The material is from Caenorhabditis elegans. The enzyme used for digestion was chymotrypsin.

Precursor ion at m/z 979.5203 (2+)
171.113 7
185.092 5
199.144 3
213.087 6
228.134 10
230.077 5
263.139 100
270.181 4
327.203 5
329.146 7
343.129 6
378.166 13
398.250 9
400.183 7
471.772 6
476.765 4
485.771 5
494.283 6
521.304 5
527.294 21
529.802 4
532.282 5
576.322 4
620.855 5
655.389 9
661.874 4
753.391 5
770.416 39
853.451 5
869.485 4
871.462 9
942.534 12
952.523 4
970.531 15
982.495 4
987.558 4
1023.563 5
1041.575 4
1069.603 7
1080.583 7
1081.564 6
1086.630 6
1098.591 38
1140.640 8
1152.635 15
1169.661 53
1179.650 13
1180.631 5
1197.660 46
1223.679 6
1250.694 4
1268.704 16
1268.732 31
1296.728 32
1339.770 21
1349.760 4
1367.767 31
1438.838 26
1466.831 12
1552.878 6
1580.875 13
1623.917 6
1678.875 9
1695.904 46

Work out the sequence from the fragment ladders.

Converting the precursor at m/z 979.5203 (2+) to neutral mass gives 1957.026 Da.

The b series goes from the N-terminus, and its starting value is a proton (1.007):
b ion 398.250: +397.243 = unidentified residues
b ion 527.294: +129.044 = E
b ion 655.389: +128.095 = K
b ion 770.416: +115.027 = D
b ion 871.462: +101.046 = T
b ion 970.531: +99.069 = V
b ion 1098.591: +128.060 = Q
b ion 1197.660: +99.069 = V
b ion 1296.728: +99.068 = V
b ion 1367.767: +71.039 = A
b ion 1466.831: +99.064 = V
b ion 1580.875: +114.044 = N
b ion 1695.904: +115.029 = D
Interval from the last b ion to the full peptide (MH+ less H2O): 244.12 = possibly F + P, or L/I + M

Sequence with mass gaps: [397.243]EKDTVQVVAVND[244.12].

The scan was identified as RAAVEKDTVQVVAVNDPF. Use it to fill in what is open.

The gap of 397.243 is RAAV, calculated 397.244.
The gap of 244.12 is PF, calculated 244.121.
Total: 1957.027 Da calculated, 1957.026 Da from the precursor.

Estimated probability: 0.99
Annotated peaks:
mz,ion
263.139,y2 +PF
378.166,y3 +D
398.250,b4
527.294,b5 +E
655.389,b6 +K
770.416,b7 +D
871.462,b8 +T
970.531,b9 +V
485.771,b9++
1098.591,b10 +Q
1197.660,b11 +V
1296.728,b12 +V
1367.767,b13 +A
1466.831,b14 +V
1580.875,b15 +N
1695.904,b16 +D
753.391,b7-NH3
853.451,b8-H2O
952.523,b9-H2O
476.765,b9-H2O++
1080.583,b10-H2O
1081.564,b10-NH3
1179.650,b11-H2O
1180.631,b11-NH3
1349.760,b13-H2O
1678.875,b16-NH3
942.534,a9
1169.661,a11
1268.732,a12
1339.770,a13
1438.838,a14
1552.878,a15
171.113,internal AV
185.092,internal DP-CO
199.144,internal VV
213.087,internal DP
228.134,internal VQ
230.077,internal ND
270.181,internal VVA
327.203,internal VQV
329.146,internal VND
400.183,internal AVND